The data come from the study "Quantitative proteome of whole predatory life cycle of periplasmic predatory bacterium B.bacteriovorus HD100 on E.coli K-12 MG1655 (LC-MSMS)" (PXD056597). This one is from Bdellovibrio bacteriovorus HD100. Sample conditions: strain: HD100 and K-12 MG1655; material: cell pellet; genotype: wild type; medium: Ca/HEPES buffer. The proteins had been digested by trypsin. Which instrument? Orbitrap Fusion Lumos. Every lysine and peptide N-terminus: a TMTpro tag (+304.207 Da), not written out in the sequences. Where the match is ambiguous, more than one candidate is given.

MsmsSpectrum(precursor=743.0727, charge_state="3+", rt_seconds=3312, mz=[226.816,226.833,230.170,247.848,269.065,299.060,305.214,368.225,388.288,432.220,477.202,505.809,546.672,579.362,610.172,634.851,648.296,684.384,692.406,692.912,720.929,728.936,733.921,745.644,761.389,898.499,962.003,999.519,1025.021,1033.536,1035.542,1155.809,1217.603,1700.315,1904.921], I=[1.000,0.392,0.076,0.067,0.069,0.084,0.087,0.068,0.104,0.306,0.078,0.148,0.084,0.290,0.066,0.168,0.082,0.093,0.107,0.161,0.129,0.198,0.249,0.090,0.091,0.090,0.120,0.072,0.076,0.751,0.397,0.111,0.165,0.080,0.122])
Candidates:
1. AKSDEEVVLTDAEGR | fairly confident
Elemental formula: C82[13C]14H161N21[15N]4O34 | Calculated mass: 2226.1989 Da | Bonds covered: 6 of 14 | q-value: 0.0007 | Protein match: Uncharacterized protein (Bd2092, Q6MLC1) | Precursor neutral mass: 2226.196 Da | Stretches of unproven order: A1-D4, T10-D11, A12-R15
Annotated peaks:
y_4: 432.220
b_8++: 733.921
b_6++: 634.851
y_11: 1217.603
b_4++: 505.809
b_7++: 684.384
y_7: 761.389
b_11++: 898.499
whole tag: 305.214
y_6: 648.296